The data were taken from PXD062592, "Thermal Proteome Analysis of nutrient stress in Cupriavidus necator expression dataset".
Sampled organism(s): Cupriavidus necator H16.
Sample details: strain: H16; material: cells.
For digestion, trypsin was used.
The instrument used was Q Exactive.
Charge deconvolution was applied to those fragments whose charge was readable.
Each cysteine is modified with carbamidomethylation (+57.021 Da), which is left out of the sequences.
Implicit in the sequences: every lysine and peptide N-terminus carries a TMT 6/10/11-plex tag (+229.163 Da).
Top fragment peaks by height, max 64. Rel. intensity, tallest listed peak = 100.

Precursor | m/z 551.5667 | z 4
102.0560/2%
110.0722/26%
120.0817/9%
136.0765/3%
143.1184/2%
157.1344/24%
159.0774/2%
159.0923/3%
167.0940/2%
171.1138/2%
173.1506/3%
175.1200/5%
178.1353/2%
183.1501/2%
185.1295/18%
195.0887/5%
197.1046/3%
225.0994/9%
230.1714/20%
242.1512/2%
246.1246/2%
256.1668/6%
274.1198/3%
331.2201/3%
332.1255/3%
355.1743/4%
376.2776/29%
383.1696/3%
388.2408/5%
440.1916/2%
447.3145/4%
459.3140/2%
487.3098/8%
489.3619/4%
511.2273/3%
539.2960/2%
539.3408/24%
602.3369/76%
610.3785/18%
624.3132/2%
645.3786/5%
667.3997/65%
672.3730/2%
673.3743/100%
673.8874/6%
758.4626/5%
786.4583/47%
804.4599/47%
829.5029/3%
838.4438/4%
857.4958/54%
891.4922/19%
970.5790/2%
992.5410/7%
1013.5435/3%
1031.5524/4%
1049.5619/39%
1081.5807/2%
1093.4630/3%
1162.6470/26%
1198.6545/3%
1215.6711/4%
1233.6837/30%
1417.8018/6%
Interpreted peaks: imm(H) at 110.0722 | imm(Y) at 136.0765 | internal IG-CO at 143.1184 | internal AL-CO at 157.1344 | internal GT at 159.0774 | internal HG-CO at 167.0940 | internal IG at 171.1138 | internal AL at 185.1295 | internal HG at 195.0887 | internal SH-CO at 197.1046 | internal SH at 225.0994 | tag ion at 230.1714 | internal AIG at 242.1512 | internal ALA at 256.1668 | b1 at 331.2201 | y1 at 376.2776 | internal GTSH at 383.1696 | b2 at 388.2408 | a3 at 459.3140 | b3 at 487.3098 | y2 at 539.3408 | b4 at 602.3369 | y3 at 610.3785 | a5 at 645.3786 | y4 at 667.3997 | b5 at 673.3743 | y11++ at 673.8874 | a6 at 758.4626 | b6 at 786.4583 | y5 at 804.4599 | a7 at 829.5029 | b7 at 857.4958 | y6 at 891.4922 | b8 at 970.5790 | y7 at 992.5410 | y8-H2O at 1031.5524 | y8 at 1049.5619 | y9 at 1162.6470 | y10-H2O at 1215.6711 | y10 at 1233.6837 | y12 at 1417.8018
Putative IDs:
1) TGVDALAIAIGTSHGAYK | firm, 99%
Modified residues: only the fixed ones | Elemental formula: C93[13C]8H165N23[15N]2O29 | Calculated monoisotopic mass: 2202.2414 Da | Precursor error: -1.7 ppm | Intensity explained: 91% | Bond coverage: 17 of 17 | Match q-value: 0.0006 | Measured neutral mass: 2202.238 Da | Stretches of unproven order: none